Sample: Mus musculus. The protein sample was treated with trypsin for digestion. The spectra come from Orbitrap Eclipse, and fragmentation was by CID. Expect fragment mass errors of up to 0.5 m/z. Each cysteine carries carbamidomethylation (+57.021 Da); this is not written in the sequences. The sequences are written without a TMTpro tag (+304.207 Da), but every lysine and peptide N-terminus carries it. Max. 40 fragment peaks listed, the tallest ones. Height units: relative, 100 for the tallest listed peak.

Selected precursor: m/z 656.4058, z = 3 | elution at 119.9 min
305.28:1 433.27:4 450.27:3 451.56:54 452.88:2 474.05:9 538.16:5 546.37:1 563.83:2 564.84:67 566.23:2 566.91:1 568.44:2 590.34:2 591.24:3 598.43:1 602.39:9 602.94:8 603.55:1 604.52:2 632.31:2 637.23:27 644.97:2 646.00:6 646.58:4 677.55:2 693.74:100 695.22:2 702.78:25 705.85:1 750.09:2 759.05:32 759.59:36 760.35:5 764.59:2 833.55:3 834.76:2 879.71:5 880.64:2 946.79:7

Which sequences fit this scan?
SVLTQLQESLLK (prob. 99%)

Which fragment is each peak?
b(10)-H2O++ 693.74 | y(2) 564.84 | y(1) 451.56 | b(11)++ 759.05 | b(9)-H2O++ 637.23 | b(10)++ 702.78 | b(6)++ 474.05 | b(8)++ 602.39 | b(6) 946.79 | b(9)++ 646.00 | b(7)++ 538.16 | b(5) 833.55 | b(11)-H2O++ 750.09 | b(3) 604.52

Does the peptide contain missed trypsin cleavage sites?
Missed cleavages: none.

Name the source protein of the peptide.
S-arrestin (Sag, P20443), residues 99 to 110.

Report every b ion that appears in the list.
b3, b5, b6, b7, b8, b9, b10 and b11.